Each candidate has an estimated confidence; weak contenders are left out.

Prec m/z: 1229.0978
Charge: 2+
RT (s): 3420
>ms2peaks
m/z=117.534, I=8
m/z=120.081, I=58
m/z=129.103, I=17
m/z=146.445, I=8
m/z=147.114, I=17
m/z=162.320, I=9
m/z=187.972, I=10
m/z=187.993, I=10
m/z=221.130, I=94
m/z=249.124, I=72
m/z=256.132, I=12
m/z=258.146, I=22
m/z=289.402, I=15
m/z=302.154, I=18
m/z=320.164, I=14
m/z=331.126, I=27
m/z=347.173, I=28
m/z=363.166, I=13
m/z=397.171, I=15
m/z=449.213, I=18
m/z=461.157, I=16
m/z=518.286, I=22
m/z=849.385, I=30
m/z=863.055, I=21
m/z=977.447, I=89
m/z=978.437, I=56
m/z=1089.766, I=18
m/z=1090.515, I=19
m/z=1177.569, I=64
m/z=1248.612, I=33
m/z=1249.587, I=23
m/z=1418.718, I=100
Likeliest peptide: TFAQFSQDIGLASLGASDEEIEK via the M+1 peak
Confidence in the match: 0.50
Next best: TFAQ[+0.9840]FSQDIGLASLGASDEEIEK, probability 0.40; none of these, probability 0.10
Either deamidation, or the instrument picked a heavier isotope.
From protein: Tyrosine 3-monooxygenase (TH, P07101)
Protein's organism: Homo sapiens
Neutral mass: 2456.181 Da (M+1 peak)
Peak identities (first sequence):
120.081: F immonium
129.103: y1-H2O
147.114: y1
221.130: a2
249.124: b2
258.146: y2-H2O
302.154: b3-H2O
320.164: b3
331.126: SQD internal
347.173: FAQ internal
363.166: QFS internal
461.157: SDEE internal
518.286: y4
849.385: y7
977.447: y9
1090.515: y10
1177.569: y11
1248.612: y12
1418.718: y14

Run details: Sample species: Homo sapiens. Digestion protease: trypsin. These are HCD spectra.